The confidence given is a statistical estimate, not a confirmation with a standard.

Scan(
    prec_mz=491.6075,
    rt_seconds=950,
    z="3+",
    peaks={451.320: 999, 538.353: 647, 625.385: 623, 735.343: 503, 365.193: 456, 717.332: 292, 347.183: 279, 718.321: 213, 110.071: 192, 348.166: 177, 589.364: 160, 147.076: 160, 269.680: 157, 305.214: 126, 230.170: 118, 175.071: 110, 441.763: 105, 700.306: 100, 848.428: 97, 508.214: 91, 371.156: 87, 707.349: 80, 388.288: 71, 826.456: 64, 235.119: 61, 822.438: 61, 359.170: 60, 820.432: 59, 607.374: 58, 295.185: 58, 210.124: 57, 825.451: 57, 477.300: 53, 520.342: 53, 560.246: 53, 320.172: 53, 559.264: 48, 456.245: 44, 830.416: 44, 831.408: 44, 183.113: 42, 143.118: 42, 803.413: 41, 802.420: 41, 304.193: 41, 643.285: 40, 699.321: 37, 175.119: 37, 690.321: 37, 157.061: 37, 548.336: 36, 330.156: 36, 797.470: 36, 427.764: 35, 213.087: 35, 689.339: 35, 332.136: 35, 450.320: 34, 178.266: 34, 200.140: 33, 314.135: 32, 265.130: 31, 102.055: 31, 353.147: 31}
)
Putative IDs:
1. QVHPDTGISSK(tmtpro) | near certain
PTMs: a TMTpro tag on K11
Formula: C57[13C]7H106N16[15N]2O21
Calculated mass: 1471.7955 Da
Precursor mass error: +3.5 ppm
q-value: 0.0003
Residues the ladder does not order: Q1-H3, P4-G7
Fragment assignments:
y1: 451.320
y2: 538.353
y3: 625.385
b7: 735.343
b3: 365.193
b7-18: 717.332
b3-18: 347.183
b7-17: 718.321
imm H: 110.071
b3-17: 348.166
internal-SS-28: 147.076
y2^2+: 269.680
cleaved tag: 305.214
internal-SS: 175.071
b8: 848.428
internal-PDTG: 371.156
a7: 707.349
internal-HP: 235.119
b7-18^2+: 359.170
a8: 820.432
y3-18: 607.374
b2-18: 210.124
y2-18: 520.342
b5-17: 560.246
b5-18: 559.264
b8-18: 830.416
b8-17: 831.408
y3-18^2+: 304.193
internal-SS-18: 157.061
internal-PD: 213.087
a2: 200.140
internal-PDT: 314.135

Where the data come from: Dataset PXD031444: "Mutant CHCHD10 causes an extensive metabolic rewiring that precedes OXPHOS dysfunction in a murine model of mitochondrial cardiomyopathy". Sample: Mus musculus. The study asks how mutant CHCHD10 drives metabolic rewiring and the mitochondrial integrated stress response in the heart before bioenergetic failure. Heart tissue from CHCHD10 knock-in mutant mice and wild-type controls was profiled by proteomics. Sample conditions: material: heart. The peptides come from proteins digested with trypsin. MS2 spectra: HCD, acquired on Orbitrap Fusion Lumos.